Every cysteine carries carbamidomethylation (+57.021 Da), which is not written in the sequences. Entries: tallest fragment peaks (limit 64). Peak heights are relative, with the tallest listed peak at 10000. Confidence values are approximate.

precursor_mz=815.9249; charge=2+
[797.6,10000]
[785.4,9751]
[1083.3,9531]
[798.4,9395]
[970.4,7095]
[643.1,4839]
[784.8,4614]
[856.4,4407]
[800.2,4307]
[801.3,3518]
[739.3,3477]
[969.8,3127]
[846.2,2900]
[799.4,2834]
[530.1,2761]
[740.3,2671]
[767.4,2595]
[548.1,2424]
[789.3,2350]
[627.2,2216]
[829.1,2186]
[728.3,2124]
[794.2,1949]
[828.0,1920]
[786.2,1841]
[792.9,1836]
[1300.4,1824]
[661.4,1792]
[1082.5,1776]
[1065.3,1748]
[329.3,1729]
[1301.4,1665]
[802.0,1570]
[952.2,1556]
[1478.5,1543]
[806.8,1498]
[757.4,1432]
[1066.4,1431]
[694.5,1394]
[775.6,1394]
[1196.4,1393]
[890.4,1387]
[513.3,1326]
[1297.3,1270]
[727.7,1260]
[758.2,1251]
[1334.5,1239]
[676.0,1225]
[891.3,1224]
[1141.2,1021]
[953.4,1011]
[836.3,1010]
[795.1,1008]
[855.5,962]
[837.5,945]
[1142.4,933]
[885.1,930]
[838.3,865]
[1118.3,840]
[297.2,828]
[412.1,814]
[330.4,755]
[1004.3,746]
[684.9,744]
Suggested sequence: VYATILNAGTNTDGSK(+6.02)
Confidence: 0.99
Alternatives: nothing close
Modifications: a heavy SILAC label on K16
Elemental formula: C63[13C]6H113N19O26
Theoretical neutral mass: 1629.8305 Da
Intensity explained: 39%
Cleavages seen: 12 of 15
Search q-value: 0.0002
Protein: Fatty acid synthase (Fasn, P19096)
Residues: 242-257
Taxon: Mus musculus
Measured neutral mass: 1629.835 Da
Assignments:
[797.6,10000] = n/a
[785.4,9751] = y8+
[1083.3,9531] = y11+
[798.4,9395] = n/a
[970.4,7095] = y10+
[643.1,4839] = n/a
[784.8,4614] = n/a
[856.4,4407] = y9+
[800.2,4307] = n/a
[801.3,3518] = n/a
[739.3,3477] = n/a
[969.8,3127] = n/a
[846.2,2900] = b8+
[799.4,2834] = n/a
[530.1,2761] = b5-H2O+
[740.3,2671] = n/a
[767.4,2595] = n/a
[548.1,2424] = b5+
[789.3,2350] = n/a
[627.2,2216] = y6+
[829.1,2186] = n/a
[728.3,2124] = y7+
[794.2,1949] = n/a
[828.0,1920] = n/a
[786.2,1841] = y8+ M+1
[792.9,1836] = n/a
[1300.4,1824] = n/a
[661.4,1792] = b6+
[1082.5,1776] = n/a
[1065.3,1748] = n/a
[329.3,1729] = n/a
[1301.4,1665] = n/a
[802.0,1570] = n/a
[952.2,1556] = n/a
[1478.5,1543] = b15+
[806.8,1498] = parent-H2O++
[757.4,1432] = b7-H2O+
[1066.4,1431] = n/a
[694.5,1394] = n/a
[775.6,1394] = b7+
[1196.4,1393] = y12+
[890.4,1387] = n/a
[513.3,1326] = y5+
[1297.3,1270] = n/a
[727.7,1260] = n/a
[758.2,1251] = n/a
[1334.5,1239] = b13+
[676.0,1225] = n/a
[891.3,1224] = n/a
[1141.2,1021] = n/a
[953.4,1011] = n/a
[836.3,1010] = n/a
[795.1,1008] = n/a
[855.5,962] = n/a
[837.5,945] = n/a
[1142.4,933] = n/a
[885.1,930] = n/a
[838.3,865] = n/a
[1118.3,840] = n/a
[297.2,828] = y3+
[412.1,814] = y4+
[330.4,755] = n/a
[1004.3,746] = b10+
[684.9,744] = y14++

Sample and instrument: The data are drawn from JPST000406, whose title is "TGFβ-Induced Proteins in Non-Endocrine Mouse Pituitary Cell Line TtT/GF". The material is from Mus musculus. The sample: strain: TtT/GF; material: cultured cells; silac mix: vehicle (light) and SB431542 TGFβ receptor I inhibitor (heavy); fraction: fraction 10. Proteins were subjected to digestion with trypsin. Measured on LTQ Orbitrap. Fragments were measured at unit resolution, so match them within 0.5 m/z.